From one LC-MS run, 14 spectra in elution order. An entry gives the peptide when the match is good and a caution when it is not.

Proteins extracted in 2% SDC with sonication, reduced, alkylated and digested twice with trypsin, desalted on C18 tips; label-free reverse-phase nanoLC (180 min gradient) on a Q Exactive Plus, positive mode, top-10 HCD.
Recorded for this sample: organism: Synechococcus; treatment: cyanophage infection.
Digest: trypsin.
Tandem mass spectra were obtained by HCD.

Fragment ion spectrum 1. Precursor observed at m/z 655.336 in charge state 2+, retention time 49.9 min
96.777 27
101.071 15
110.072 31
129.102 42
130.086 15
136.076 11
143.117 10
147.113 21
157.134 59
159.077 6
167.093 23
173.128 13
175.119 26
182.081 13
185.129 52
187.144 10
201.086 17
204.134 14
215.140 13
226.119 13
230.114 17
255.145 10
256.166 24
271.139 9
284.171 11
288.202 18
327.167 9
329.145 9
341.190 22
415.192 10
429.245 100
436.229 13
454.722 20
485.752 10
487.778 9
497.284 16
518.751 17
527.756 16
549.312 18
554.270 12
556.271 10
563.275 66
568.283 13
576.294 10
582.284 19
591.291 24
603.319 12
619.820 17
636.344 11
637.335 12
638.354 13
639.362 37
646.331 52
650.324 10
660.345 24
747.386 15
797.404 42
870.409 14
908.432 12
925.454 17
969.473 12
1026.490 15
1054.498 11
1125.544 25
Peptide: ALAEQHYGVH[Carbamidomethyl]K
Confidence in the match: moderate
Alternatives: nothing close
Measured neutral mass: 1308.657 Da
Identified fragments: {"101.071": "imm(Q)", "110.072": "imm(H)", "129.102": "y1-H2O+", "130.086": "y1-NH3+", "136.076": "imm(Y)", "147.113": "y1+", "157.134": "a2+", "185.129": "b2+", "201.086": "internal AE", "256.166": "b3+", "329.145": "internal AEQ", "341.190": "y2+", "454.722": "y7-NH3++", "497.284": "y4+", "518.751": "y8-H2O++", "527.756": "y8++", "554.270": "y9-H2O++", "563.275": "y9++", "582.284": "b10++", "619.820": "y10++", "646.331": "precursor-H2O++", "650.324": "b6+", "660.345": "y5+", "797.404": "y6+", "870.409": "b8+", "908.432": "y7-NH3+", "925.454": "y7+", "969.473": "b9+", "1054.498": "y8+", "1125.544": "y9+"}

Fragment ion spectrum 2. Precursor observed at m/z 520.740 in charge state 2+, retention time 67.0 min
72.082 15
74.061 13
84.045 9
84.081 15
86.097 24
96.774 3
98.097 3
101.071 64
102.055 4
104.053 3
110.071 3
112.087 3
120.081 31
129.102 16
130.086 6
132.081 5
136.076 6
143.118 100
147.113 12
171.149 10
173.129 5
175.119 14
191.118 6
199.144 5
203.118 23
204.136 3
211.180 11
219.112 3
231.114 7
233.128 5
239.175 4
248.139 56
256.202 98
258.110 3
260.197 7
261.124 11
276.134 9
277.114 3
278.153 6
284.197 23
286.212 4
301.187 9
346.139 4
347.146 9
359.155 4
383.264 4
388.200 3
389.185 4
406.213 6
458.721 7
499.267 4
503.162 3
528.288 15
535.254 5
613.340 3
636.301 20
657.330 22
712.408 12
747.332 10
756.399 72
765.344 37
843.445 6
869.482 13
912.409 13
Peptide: [Carbamidomethyl]-AFETEQMK
Confidence in the match: strong
Alternatives: nothing close
Modifications: carbamidomethylation on the N-terminus; Elemental formula: C44H69N11O16S; Intensity explained: 38%; Measured neutral mass: 1039.465 Da
Identified fragments: {"74.061": "imm(T)", "84.045": "imm(E-H2O)", "84.081": "imm(K-NH3)", "101.071": "a1+", "102.055": "imm(E)", "104.053": "imm(M)", "120.081": "imm(F)", "129.102": "y1-H2O+", "130.086": "y1-NH3+", "147.113": "y1+", "248.139": "a2+", "261.124": "y2-NH3+", "276.134": "b2+", "278.153": "y2+", "359.155": "internal TEQ", "388.200": "y3-H2O+", "389.185": "y3-NH3+", "406.213": "y3+", "535.254": "y4+", "636.301": "y5+", "747.332": "y6-H2O+", "765.344": "y6+", "912.409": "y7+"}

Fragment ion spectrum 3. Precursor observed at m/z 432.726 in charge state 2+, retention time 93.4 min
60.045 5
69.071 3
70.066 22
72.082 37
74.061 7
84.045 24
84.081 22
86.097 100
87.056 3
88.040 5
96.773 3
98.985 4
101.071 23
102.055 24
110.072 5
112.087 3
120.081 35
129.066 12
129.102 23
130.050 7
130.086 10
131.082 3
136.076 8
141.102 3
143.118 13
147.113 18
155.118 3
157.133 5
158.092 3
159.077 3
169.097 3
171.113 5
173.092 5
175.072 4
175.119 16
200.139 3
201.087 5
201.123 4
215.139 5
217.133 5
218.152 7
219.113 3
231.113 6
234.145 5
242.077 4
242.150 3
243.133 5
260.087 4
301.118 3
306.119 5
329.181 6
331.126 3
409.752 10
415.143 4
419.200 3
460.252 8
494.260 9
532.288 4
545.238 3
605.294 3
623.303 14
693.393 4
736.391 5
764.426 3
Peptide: GAIEFT[Formyl]AK
Confidence in the match: strong
Alternatives: nothing close
Modifications: formylation on T6; Elemental formula: C39H61N9O13; Intensity explained: 59%; Measured neutral mass: 863.437 Da
Identified fragments: {"84.045": "imm(E-H2O)", "84.081": "imm(K-NH3)", "86.097": "imm(L/I)", "101.071": "a2+", "102.055": "imm(E)", "120.081": "imm(F)", "129.066": "b2+", "129.102": "y1-H2O+", "130.086": "y1-NH3+", "147.113": "y1+", "173.092": "internal T[Formyl]A-CO", "200.139": "y2-H2O+", "201.087": "internal T[Formyl]A", "201.123": "y2-NH3+", "215.139": "internal IE-CO", "218.152": "y2+", "242.150": "b3+", "243.133": "internal IE", "329.181": "y3-H2O+", "494.260": "y4+", "605.294": "y5-H2O+", "623.303": "y5+", "736.391": "y6+"}

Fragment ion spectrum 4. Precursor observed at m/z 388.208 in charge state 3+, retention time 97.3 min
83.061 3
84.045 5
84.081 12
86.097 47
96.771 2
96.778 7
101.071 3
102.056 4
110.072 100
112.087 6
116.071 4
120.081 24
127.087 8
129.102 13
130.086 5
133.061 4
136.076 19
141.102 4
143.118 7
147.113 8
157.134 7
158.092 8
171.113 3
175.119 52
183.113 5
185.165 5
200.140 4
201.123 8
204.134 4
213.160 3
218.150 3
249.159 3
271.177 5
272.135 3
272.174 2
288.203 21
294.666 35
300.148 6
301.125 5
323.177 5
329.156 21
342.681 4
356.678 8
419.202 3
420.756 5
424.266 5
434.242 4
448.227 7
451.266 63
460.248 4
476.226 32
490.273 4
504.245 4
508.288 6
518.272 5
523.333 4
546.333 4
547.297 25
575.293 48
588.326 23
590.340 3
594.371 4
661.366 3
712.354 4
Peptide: [Carbamidomethyl]-RDFVHYLR
Confidence in the match: weak
Alternatives: RD[Carbamidomethyl]FVHYLR (very weak)
Localization is not certain.
Measured neutral mass: 1161.602 Da
Identified fragments for the leading candidate: {"86.097": "imm(L/I)", "110.072": "imm(H)", "112.087": "imm(R-NH3)", "120.081": "imm(F)", "136.076": "imm(Y)", "158.092": "y1-NH3+", "175.119": "y1+", "271.177": "y2-NH3+", "288.203": "y2+", "294.666": "y4++", "329.156": "b2+", "356.678": "b5++", "434.242": "y3-NH3+", "448.227": "a3+", "451.266": "y3+", "476.226": "b3+", "547.297": "a4+", "575.293": "b4+", "588.326": "y4+", "712.354": "b5+"}

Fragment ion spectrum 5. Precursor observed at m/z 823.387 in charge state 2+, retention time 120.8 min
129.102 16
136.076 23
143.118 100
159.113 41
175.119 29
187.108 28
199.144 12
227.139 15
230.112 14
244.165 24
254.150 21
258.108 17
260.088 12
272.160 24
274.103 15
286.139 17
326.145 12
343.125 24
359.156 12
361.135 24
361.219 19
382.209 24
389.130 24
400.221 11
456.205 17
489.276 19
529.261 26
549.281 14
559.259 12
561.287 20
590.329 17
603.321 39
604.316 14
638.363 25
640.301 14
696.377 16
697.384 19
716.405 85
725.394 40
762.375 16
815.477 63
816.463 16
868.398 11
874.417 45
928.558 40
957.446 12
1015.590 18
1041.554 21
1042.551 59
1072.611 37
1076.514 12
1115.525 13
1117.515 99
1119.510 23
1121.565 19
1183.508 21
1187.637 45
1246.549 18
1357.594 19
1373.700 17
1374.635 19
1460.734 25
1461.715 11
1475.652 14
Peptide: [Carbamidomethyl]-ITQEPEEGDGLWSK
Confidence in the match: very weak
Alternatives: nothing close
Measured neutral mass: 1644.759 Da
Identified fragments: {"129.102": "y1-H2O+", "143.118": "a1+", "244.165": "a2+", "254.150": "b2-H2O+", "272.160": "b2+", "286.139": "internal DGL", "359.156": "internal TQE", "382.209": "b3-H2O+", "400.221": "b3+", "456.205": "internal TQEP", "529.261": "b4+", "559.259": "y10++", "590.329": "y5+", "762.375": "y7+", "1117.515": "y10+", "1246.549": "y11+", "1357.594": "y12-NH3+", "1374.635": "y12+", "1475.652": "y13+"}

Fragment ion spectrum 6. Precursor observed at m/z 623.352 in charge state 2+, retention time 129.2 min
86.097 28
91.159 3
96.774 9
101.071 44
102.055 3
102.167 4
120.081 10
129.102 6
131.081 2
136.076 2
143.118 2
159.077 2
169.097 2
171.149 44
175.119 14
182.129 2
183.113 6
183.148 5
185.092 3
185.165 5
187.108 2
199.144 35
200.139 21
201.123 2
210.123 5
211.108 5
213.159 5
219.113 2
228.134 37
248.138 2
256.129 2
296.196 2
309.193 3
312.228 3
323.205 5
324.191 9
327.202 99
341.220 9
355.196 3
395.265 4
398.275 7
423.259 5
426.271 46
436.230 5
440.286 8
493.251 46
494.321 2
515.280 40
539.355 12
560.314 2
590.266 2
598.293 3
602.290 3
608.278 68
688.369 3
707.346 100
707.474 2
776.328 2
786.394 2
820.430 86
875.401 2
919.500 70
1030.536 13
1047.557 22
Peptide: VVQVIVN[Deamidated]GFNR
Confidence in the match: very strong
Alternatives: nothing close
Modifications: deamidation on N7; Elemental formula: C56H92N16O16; Intensity explained: 84%; Measured neutral mass: 1244.689 Da
Identified fragments: {"86.097": "imm(L/I)", "101.071": "imm(Q)", "120.081": "imm(F)", "171.149": "a2+", "175.119": "y1+", "185.165": "internal VI-CO", "199.144": "b2+", "200.139": "internal VQ-CO", "213.159": "internal VI", "228.134": "internal VQ", "309.193": "b3-H2O+", "312.228": "internal VIV", "327.202": "b3+", "341.220": "internal QVI", "398.275": "a4+", "426.271": "b4+", "436.230": "y3+", "440.286": "internal VQVI", "493.251": "y4+", "539.355": "b5+", "608.278": "y5+", "707.346": "y6+", "820.430": "y7+", "919.500": "y8+", "1030.536": "y9-NH3+", "1047.557": "y9+"}

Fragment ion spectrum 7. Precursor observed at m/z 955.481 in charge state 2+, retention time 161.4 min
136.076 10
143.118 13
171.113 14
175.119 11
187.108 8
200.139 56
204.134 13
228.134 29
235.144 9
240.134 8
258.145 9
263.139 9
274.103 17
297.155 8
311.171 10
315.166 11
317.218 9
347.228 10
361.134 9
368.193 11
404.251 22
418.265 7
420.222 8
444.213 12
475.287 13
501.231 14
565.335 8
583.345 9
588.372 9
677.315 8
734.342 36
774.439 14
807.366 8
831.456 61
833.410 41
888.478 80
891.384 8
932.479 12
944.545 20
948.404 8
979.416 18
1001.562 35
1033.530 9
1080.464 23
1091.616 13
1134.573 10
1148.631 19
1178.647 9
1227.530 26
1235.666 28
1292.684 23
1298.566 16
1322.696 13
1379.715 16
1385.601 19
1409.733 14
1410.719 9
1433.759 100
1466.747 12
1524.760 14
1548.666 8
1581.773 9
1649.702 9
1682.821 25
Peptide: AAVSGDSSGSFIGGGELASLK
Confidence in the match: moderate
Alternatives: nothing close
Measured neutral mass: 1908.947 Da
Identified fragments: {"228.134": "internal IGG", "240.134": "internal AVS-H2O", "258.145": "internal AVS", "311.171": "b4-H2O+", "315.166": "internal AVSG", "347.228": "y3+", "368.193": "b5-H2O+", "418.265": "y4+", "501.231": "b6+", "774.439": "y8+", "831.456": "y9+", "944.545": "y10+", "948.404": "b11-H2O+", "1091.616": "y11+", "1178.647": "y12+", "1235.666": "y13+", "1322.696": "y14+", "1409.733": "y15+", "1524.760": "y16+", "1581.773": "y17+"}

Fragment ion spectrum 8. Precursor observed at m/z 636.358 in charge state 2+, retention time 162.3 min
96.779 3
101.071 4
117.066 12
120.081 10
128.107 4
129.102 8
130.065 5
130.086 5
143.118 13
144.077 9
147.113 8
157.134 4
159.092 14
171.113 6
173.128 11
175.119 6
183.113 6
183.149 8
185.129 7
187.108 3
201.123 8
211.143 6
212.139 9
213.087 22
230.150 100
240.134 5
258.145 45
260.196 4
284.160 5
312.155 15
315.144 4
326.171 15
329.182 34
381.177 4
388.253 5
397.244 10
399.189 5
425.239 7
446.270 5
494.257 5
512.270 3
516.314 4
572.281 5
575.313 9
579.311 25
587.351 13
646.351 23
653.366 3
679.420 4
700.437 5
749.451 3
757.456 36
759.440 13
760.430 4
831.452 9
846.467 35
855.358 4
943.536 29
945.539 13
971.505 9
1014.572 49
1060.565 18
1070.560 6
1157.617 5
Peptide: [Carbamidomethyl]-SIAWGIAQQLK
Confidence in the match: moderate
Alternatives: nothing close
Measured neutral mass: 1270.701 Da
Identified fragments: {"101.071": "imm(Q)", "117.066": "a1+", "129.102": "y1-H2O+", "130.086": "y1-NH3+", "143.118": "internal GI-CO", "147.113": "y1+", "157.134": "internal IA-CO", "159.092": "imm(W)", "171.113": "internal GI", "185.129": "internal IA", "230.150": "a2+", "240.134": "b2-H2O+", "258.145": "b2+", "260.196": "y2+", "315.144": "internal AWG", "329.182": "b3+", "388.253": "y3+", "516.314": "y4+", "572.281": "b5+", "587.351": "y5+", "700.437": "y6+", "757.456": "y7+", "943.536": "y8+", "1014.572": "y9+"}

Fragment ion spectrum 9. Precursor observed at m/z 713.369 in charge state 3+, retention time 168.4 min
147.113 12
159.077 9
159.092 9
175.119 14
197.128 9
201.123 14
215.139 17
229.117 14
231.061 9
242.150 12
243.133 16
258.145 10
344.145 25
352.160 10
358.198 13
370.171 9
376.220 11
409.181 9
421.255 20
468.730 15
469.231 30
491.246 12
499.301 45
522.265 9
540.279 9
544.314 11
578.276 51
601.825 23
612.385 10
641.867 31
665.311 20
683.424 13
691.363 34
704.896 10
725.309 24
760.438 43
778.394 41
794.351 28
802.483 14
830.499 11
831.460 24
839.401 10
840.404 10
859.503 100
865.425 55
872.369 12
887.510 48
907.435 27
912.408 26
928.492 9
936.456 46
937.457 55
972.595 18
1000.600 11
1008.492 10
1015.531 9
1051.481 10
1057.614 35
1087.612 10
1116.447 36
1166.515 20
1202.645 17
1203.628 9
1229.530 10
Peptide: LLH[Carbamidomethyl]PELVIDDASSLSDTQK
Confidence in the match: weak
Alternatives: [Carbamidomethyl]-LLHPELVIDDASSLSDTQK (very weak)
Localization is not certain.
Measured neutral mass: 2137.085 Da
Identified fragments for the leading candidate: {"147.113": "y1+", "159.077": "internal AS", "201.123": "internal SL", "215.139": "internal EL-CO", "229.117": "internal ID", "231.061": "internal DD", "243.133": "internal EL", "258.145": "y2-NH3+", "344.145": "internal IDD", "376.220": "y3+", "421.255": "b3+", "468.730": "y9++", "491.246": "y4+", "544.314": "b9++", "578.276": "y5+", "601.825": "b10++", "691.363": "y6+", "760.438": "b6+", "778.394": "y7+", "859.503": "b7+", "865.425": "y8+", "936.456": "y9+", "937.457": "y9+ isotope", "972.595": "b8+", "1051.481": "y10+", "1087.612": "b9+", "1166.515": "y11+", "1202.645": "b10+"}

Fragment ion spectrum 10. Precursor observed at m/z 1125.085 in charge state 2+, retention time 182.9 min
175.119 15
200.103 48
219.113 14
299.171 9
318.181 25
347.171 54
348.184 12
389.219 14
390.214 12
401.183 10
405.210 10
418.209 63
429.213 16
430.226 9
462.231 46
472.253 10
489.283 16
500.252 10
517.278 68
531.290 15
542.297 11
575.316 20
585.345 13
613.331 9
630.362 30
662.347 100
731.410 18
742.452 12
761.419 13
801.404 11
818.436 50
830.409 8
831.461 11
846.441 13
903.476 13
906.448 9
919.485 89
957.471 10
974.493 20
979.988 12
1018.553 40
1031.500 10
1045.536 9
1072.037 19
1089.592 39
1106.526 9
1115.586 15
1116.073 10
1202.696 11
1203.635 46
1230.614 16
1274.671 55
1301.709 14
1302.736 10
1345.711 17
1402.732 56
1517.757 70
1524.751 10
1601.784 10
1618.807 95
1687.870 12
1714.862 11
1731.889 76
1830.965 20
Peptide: AQFAVLTN[Deamidated]GAANAVTGVSLGGSNK as its M+1 isotope
Confidence in the match: strong
Alternatives: nothing close
Modifications: deamidation on N8; Elemental formula: C96H158N28O34; Intensity explained: 83%; Measured neutral mass: 2248.155 Da (M+1 peak)
Identified fragments: {"200.103": "b2+", "219.113": "internal FA", "318.181": "internal FAV", "347.171": "b3+", "348.184": "y3+", "390.214": "a4+", "401.183": "b4-NH3+", "405.210": "y4+", "418.209": "b4+", "462.231": "y5+", "489.283": "a5+", "500.252": "b5-NH3+", "517.278": "b5+", "575.316": "y6+", "613.331": "b6-NH3+", "630.362": "b6+", "662.347": "y7+", "731.410": "b7+", "761.419": "y8+", "801.404": "y9-NH3+", "818.436": "y9+", "846.441": "b8+", "919.485": "y10+", "957.471": "b10-NH3+", "974.493": "b10+", "1018.553": "y11+", "1045.536": "b11+", "1089.592": "y12+", "1115.586": "precursor-H2O++", "1116.073": "precursor-NH3++", "1203.635": "y13+", "1230.614": "b13+", "1274.671": "y14+", "1345.711": "y15+", "1402.732": "y16+", "1517.757": "y17+", "1601.784": "y18-NH3+", "1618.807": "y18+", "1714.862": "y19-NH3+", "1731.889": "y19+", "1830.965": "y20+"}

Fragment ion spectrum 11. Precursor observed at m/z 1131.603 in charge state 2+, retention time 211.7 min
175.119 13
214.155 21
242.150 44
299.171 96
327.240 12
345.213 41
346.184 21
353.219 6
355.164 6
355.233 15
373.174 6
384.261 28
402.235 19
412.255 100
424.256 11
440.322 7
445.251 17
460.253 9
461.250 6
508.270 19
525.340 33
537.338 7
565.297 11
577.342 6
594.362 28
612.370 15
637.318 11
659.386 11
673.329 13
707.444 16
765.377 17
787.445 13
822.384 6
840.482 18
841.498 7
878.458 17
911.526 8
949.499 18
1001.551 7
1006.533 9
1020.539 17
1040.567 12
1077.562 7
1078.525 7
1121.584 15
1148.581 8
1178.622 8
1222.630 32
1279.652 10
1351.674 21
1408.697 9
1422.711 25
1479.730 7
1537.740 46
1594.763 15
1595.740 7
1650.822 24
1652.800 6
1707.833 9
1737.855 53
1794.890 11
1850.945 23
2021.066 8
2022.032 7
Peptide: [Carbamidomethyl]-LAGLLSLDAETTAALQEYPTK
Confidence in the match: weak
Alternatives: nothing close
Measured neutral mass: 2261.191 Da
Identified fragments: {"214.155": "a2+", "242.150": "b2+", "299.171": "b3+", "345.213": "y3+", "355.233": "internal AGLL", "384.261": "a4+", "412.255": "b4+", "525.340": "b5+", "594.362": "b6-H2O+", "612.370": "b6+", "637.318": "y5+", "707.444": "b7-H2O+", "765.377": "y6+", "840.482": "b8+", "878.458": "y7+", "911.526": "b9+", "949.499": "y8+", "1020.539": "y9+", "1040.567": "b10+", "1121.584": "y10+", "1222.630": "y11+", "1351.674": "y12+", "1422.711": "y13+", "1537.740": "y14+", "1650.822": "y15+", "1737.855": "y16+", "1850.945": "y17+"}

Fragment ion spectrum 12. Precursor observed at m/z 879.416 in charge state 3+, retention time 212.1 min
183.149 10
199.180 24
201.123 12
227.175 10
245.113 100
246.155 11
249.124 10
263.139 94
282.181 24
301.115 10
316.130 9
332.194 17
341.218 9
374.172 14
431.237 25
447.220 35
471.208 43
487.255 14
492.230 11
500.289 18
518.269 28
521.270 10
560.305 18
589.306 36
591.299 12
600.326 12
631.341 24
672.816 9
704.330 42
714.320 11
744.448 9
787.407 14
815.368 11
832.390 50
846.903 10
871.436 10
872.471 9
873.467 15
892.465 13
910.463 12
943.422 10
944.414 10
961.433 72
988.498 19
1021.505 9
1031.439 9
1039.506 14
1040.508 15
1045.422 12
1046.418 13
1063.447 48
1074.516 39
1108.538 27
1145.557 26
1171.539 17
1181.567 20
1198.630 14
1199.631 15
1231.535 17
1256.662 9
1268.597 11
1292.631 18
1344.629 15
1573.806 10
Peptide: WEYQN[Deamidated]GQGVPALFAIEQDASGQAR
Confidence in the match: strong
Alternatives: nothing close
Modifications: deamidation on N5; Elemental formula: C116H170N32O39; Intensity explained: 42%; Measured neutral mass: 2635.226 Da
Identified fragments: {"246.155": "y2+", "282.181": "internal PAL", "301.115": "internal QN[Deamidated]G", "316.130": "b2+", "431.237": "y4+", "500.289": "internal PALFA", "518.269": "y5+", "589.306": "y6+", "704.330": "y7+", "787.407": "y15++", "815.368": "y8-NH3+", "832.390": "y8+", "943.422": "y9-H2O+", "944.414": "y9-NH3+", "961.433": "y9+", "1046.418": "b9-NH3+", "1063.447": "b9+", "1074.516": "y10+", "1145.557": "y11+", "1231.535": "b11+", "1292.631": "y12+", "1344.629": "b12+", "1573.806": "y15+"}

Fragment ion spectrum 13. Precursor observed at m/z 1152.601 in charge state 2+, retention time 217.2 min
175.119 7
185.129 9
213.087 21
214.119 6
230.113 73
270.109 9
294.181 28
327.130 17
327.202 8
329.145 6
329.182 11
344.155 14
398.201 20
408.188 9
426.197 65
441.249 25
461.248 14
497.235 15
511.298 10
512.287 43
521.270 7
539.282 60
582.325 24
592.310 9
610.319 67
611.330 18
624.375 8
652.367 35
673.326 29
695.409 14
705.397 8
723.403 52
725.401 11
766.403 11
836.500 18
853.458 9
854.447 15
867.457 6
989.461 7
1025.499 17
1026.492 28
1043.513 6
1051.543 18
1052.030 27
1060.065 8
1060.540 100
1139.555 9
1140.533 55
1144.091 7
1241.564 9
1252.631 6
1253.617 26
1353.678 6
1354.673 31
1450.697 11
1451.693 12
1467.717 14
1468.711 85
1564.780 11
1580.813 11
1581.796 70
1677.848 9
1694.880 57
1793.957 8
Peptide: ALPDGGVIINTLN[Deamidated]GDQNVAFFK
Confidence in the match: moderate
Alternatives: ALPDGGVIINTLNGDQ[Deamidated]NVAFFK (very weak)
Localization is not certain.
Measured neutral mass: 2303.187 Da
Identified fragments for the leading candidate: {"185.129": "b2+", "213.087": "internal PD", "214.119": "internal NV", "270.109": "internal PDG", "294.181": "y2+", "327.130": "internal PDGG", "327.202": "internal GGVI", "329.145": "internal DGGV", "329.182": "internal INT", "426.197": "internal PDGGV", "441.249": "y3+", "512.287": "y4+", "539.282": "internal PDGGVI", "582.325": "a7+", "592.310": "b7-H2O+", "610.319": "b7+", "695.409": "a8+", "705.397": "b8-H2O+", "723.403": "b8+", "725.401": "y6+", "853.458": "y7+", "1025.499": "y9+", "1051.543": "y20-H2O++", "1052.030": "y20-NH3++", "1060.540": "y20++", "1140.533": "y10+", "1144.091": "precursor-NH3++", "1253.617": "y11+", "1354.673": "y12+", "1450.697": "y13-H2O+", "1451.693": "y13-NH3+", "1468.711": "y13+", "1564.780": "y14-NH3+", "1581.796": "y14+", "1677.848": "y15-NH3+", "1694.880": "y15+", "1793.957": "y16+"}

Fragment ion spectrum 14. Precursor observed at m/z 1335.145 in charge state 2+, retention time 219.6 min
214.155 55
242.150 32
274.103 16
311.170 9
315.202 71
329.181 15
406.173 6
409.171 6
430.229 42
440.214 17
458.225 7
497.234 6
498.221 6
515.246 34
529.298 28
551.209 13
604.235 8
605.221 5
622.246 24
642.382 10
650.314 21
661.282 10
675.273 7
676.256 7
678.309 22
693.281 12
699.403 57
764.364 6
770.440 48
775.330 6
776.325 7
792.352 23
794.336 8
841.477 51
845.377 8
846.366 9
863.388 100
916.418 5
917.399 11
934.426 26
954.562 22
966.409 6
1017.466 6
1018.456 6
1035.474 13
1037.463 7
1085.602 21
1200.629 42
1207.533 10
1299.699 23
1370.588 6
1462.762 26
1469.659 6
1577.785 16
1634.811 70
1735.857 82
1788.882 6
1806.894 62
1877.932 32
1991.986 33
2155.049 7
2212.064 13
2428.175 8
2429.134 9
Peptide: unassigned
Measured neutral mass: 2668.275 Da